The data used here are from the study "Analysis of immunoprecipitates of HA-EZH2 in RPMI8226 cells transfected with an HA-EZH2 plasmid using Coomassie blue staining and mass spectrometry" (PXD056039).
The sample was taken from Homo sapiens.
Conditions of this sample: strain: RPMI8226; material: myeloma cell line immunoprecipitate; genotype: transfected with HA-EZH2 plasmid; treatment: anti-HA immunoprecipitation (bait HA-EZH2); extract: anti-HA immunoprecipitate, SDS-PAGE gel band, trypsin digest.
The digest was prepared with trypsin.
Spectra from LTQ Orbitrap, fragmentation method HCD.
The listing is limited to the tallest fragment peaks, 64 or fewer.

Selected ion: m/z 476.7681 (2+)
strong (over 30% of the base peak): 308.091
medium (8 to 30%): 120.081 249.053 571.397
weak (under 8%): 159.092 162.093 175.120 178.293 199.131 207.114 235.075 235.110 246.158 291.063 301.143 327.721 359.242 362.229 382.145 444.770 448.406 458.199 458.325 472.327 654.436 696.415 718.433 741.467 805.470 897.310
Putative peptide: FSM[Oxidation]VILAR
Match probability: 99%
Elemental formula: C43H73N11O11S
Monoisotopic mass: 951.5212 Da
Explained intensity: 30%
Bond coverage: 7 of 7
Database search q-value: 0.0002
Source protein: Ribosome assembly protein METTL17, mitochondrial (METTL17, Q9H7H0)
Location: 369-376
Protein's organism: Homo sapiens
Identified fragments:
175.120 y1
246.158 y2
359.242 y3
472.327 y4
571.397 y5
718.433 y6
805.470 y7
235.110 b2
382.145 b3
654.436 y6-CH4SO
741.467 y7-CH4SO
207.114 a2
444.770 p-CH4SO++
120.081 immonium F